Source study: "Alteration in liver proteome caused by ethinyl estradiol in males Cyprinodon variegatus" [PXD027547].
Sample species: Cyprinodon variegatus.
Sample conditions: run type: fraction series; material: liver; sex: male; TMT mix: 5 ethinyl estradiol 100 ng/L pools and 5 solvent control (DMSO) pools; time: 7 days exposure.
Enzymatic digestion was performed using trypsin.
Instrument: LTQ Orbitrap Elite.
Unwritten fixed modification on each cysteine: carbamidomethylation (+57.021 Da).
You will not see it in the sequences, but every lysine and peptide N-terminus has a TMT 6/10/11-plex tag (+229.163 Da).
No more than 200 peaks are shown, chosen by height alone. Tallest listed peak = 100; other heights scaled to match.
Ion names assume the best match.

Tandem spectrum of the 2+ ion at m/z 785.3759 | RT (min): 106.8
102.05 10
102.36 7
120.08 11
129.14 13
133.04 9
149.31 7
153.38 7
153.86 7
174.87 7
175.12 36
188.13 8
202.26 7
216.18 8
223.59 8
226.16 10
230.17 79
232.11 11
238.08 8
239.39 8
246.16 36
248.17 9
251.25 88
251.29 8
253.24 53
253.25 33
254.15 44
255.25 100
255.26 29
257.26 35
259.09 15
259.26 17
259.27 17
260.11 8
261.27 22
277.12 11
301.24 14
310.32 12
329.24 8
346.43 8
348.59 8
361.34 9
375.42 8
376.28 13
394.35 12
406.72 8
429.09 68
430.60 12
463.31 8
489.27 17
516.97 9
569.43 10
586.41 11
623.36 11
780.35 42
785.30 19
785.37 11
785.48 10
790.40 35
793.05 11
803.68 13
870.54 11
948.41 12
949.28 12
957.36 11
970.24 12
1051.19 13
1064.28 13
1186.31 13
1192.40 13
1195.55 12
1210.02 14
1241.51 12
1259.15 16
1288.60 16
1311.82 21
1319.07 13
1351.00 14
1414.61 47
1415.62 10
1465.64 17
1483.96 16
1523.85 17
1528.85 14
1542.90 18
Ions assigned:
ion	m/z
immonium E	102.05
immonium F	120.08
tag reporter	129.14
immonium C(cam)	133.04
y1+	175.12
whole tag	230.17
y2+	246.16
a1+	301.24
b1+	329.24
b2+	489.27
y6+	780.35
prec++	785.37
b5+	790.40
b8+	1195.55
y10+	1241.51
Top hit: VCVSDFEEEAR [0.99]
Theoretical neutral mass: 1568.7344 Da
Precursor mass error: +1.8 ppm
Intensity explained: 22%
Bond coverage: 6 of 10
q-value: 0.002
From protein: (S)-2-hydroxy-acid oxidase (A0A3Q2CDN7)
Species: Cyprinodon variegatus
Observed mass: 1568.737 Da
Residues the ladder does not order: V3-D5, F6-E8